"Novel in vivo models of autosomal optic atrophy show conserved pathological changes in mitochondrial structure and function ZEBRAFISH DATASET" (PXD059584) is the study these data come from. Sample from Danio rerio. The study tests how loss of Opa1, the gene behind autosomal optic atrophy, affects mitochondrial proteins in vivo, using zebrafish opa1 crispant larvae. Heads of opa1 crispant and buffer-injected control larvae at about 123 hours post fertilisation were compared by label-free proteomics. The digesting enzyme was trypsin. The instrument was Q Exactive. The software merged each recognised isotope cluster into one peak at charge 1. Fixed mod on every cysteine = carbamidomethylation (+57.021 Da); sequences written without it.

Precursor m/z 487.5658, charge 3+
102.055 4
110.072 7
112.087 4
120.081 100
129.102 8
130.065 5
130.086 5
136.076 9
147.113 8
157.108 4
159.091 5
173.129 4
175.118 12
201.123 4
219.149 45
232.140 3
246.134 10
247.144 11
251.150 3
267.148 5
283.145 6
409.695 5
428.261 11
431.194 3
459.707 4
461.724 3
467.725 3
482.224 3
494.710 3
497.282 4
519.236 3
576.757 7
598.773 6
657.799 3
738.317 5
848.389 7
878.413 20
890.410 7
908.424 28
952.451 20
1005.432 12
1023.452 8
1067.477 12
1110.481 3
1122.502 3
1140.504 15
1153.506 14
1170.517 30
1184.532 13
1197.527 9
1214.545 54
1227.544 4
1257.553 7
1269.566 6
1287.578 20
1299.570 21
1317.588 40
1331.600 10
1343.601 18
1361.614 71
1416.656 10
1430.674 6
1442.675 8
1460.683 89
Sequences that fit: unidentified
Precursor neutral mass: 1459.676 Da